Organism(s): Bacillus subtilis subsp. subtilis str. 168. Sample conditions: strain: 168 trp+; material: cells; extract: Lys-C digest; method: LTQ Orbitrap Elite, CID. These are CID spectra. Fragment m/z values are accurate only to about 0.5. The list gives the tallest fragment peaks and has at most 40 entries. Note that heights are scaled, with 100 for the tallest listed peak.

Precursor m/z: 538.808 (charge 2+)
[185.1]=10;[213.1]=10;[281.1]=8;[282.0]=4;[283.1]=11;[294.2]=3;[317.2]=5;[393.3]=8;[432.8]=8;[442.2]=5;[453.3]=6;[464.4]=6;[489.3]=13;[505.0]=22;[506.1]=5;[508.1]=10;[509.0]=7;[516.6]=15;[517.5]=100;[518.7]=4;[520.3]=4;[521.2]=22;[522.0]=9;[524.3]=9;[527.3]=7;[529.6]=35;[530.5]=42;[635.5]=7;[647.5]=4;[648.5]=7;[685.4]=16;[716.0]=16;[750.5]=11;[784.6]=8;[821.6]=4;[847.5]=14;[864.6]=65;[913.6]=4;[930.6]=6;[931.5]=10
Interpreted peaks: 317.2 y3 +GIK; 464.4 y4 +F; 635.5 y5 +K(+43.01); 750.5 y6 +D; 864.6 y7 +N; 432.8 y7(2+); 489.3 y8(2+) +L; 213.1 b2 +VL; 442.2 b4 +ND; 930.6 b8; 847.5 y7-NH3; 913.6 b8-NH3; 185.1 a2; 529.6 parent-H2O(2+)
Peptide call: VLNDK(+43.01)FGIK
Estimated confidence: fairly high, 90%
Formula: C49H81N13O14
Matched intensity: 35%
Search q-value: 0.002
Protein's organism: Bacillus subtilis
Measured neutral mass: 1075.601 Da
Stretches of unproven order: G7-I8